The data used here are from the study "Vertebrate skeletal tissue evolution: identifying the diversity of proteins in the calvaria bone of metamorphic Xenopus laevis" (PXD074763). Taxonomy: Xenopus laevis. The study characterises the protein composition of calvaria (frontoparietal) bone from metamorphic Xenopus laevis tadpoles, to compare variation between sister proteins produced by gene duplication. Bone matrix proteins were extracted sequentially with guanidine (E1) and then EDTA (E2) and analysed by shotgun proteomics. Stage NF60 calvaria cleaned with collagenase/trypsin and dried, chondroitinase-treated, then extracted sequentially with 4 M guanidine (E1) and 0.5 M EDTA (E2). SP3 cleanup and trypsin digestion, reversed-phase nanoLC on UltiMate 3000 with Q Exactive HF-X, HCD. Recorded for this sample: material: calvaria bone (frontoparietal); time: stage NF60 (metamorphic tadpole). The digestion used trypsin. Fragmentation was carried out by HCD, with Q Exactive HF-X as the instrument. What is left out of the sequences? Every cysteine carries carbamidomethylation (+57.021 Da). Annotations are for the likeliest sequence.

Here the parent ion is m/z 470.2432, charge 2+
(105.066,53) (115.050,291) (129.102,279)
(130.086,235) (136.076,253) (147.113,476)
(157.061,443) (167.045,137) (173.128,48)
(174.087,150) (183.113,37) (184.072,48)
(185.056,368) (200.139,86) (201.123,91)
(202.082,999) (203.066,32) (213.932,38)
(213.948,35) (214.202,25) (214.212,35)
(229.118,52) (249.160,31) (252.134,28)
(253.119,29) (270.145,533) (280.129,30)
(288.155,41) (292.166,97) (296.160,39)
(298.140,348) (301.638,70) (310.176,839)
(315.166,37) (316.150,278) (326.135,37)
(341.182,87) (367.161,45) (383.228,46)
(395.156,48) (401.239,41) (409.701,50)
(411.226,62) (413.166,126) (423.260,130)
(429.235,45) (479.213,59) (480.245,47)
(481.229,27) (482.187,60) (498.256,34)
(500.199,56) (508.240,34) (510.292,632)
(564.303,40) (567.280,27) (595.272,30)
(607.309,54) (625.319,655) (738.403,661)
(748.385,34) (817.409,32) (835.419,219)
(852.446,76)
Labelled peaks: {"147.11": "y1", "310.18": "y2", "423.26": "y3", "510.29": "y4", "625.32": "y5", "738.40": "y6", "852.45": "y7", "202.08": "b2", "315.17": "b3", "129.10": "y1-H2O", "130.09": "y1-NH3", "292.17": "y2-H2O", "607.31": "y5-H2O", "835.42": "y7-NH3", "184.07": "b2-H2O", "185.06": "b2-NH3", "298.14": "b3-NH3", "413.17": "b4-NH3", "500.20": "b5-NH3", "174.09": "a2", "173.13": "internal-SL-CO", "183.11": "internal-SL-H2O", "201.12": "internal-SL", "203.07": "internal-DS", "229.12": "internal-LD", "316.15": "internal-LDS", "429.24": "internal-LDSL", "479.21": "internal-DSLY", "136.08": "Y immonium"}
Possible peptides:
1) SNLDSLYK, probability 99%
Calculated monoisotopic mass: 938.4709 Da; Precursor error: +1.0 ppm; Explained intensity: 73%; Bonds covered: 7 of 7; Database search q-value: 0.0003; Observed mass: 938.472 Da; Order taken from the database: none